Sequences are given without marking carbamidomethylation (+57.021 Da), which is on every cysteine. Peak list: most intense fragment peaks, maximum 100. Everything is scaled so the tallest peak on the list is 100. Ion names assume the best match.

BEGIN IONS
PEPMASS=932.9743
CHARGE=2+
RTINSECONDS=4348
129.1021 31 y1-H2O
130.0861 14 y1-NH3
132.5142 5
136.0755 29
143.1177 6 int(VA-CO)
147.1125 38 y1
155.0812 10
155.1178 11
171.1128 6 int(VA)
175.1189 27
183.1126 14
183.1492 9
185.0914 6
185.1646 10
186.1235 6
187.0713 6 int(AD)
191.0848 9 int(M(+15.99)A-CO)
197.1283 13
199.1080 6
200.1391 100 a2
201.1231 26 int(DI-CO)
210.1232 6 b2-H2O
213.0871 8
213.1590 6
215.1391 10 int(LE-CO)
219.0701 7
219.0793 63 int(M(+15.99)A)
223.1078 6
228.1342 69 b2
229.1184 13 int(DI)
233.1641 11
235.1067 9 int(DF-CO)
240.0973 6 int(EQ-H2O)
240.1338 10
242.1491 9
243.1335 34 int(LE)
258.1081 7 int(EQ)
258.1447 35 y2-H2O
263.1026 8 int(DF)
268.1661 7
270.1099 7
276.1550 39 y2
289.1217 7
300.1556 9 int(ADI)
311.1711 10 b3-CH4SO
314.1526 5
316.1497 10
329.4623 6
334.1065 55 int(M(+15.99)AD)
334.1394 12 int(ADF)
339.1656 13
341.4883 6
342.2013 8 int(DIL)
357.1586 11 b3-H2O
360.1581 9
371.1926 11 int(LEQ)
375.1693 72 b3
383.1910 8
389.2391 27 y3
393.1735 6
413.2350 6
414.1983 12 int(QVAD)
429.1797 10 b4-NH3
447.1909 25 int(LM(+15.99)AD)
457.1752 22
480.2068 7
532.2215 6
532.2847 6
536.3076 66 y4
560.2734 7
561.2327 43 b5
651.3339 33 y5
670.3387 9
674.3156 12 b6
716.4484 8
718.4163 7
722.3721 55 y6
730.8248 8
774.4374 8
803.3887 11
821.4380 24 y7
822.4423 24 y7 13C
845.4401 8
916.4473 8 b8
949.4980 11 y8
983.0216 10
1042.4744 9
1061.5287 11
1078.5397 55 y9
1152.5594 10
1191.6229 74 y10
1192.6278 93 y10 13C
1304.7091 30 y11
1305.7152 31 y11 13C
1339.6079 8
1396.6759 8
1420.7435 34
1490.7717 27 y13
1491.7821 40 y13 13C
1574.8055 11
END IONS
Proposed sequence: NLM(+15.99)ADILEQVADFLEK
Estimated confidence: 0.99
Mods: oxidation on M3; Elemental formula: C82H133N19O28S; Calculated mass: 1863.9288 Da; Bonds covered: 13 of 15; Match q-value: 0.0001; Organism: Coprothermobacter proteolyticus; Precursor neutral mass: 1863.934 Da; Residues the ladder does not order: N1-L2, A4-D5

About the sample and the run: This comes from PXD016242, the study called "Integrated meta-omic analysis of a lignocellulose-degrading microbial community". Experimental condition: organism: SEM1b microbial consortium (Ruminiclostridium thermocellum, Coprothermobacter proteolyticus, Methanothermobacter thermautotrophicus and others); material: cells from culture; medium: spruce cellulose medium; time: 13 h. Digestion enzyme: trypsin. Measured on Q Exactive (HCD).